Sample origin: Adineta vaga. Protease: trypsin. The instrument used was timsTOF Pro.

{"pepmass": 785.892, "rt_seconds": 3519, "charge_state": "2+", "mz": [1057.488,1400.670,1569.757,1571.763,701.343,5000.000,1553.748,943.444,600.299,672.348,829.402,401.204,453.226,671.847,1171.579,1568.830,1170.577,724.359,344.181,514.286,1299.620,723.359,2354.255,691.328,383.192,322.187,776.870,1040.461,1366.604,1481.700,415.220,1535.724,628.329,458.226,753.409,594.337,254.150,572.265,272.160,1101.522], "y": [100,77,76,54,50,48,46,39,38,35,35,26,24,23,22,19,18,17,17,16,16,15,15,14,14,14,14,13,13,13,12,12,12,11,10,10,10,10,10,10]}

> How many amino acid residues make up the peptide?
A total of 13 residues.

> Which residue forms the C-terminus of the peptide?
R = arginine.

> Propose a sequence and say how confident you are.
AVTELNNQTFMFR
Estimated confidence: almost certain

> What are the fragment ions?
| m/z | ion |
|---|---|
| 254.150 | b3-H2O |
| 272.160 | b3 |
| 322.187 | y2 |
| 344.181 | int TEL |
| 383.192 | b4-H2O |
| 401.204 | b4 |
| 453.226 | y3 |
| 458.226 | int TELN |
| 514.286 | b5 |
| 600.299 | y4 |
| 628.329 | b6 |
| 701.343 | y5 |
| 724.359 | b7-H2O |
| 829.402 | y6 |
| 943.444 | y7 |
| 1040.461 | y8-NH3 |
| 1057.488 | y8 |
| 1101.522 | b10-NH3 |
| 1170.577 | y9 |
| 1171.579 | y9 isotope |
| 1299.620 | y10 |
| 1400.670 | y11 |
| 1481.700 | y12-H2O |

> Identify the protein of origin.
RRM domain-containing protein (BJG266_LOCUS41117, A0A815QIB5, Adineta steineri), residues 768 to 780; number of other genes with the same peptide: 2.

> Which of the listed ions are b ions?
b3, b4, b5 and b6.

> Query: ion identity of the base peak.
The ion at m/z 1057.488 is y8, corresponding to the last 8 residues (NNQTFMFR), charge 1+.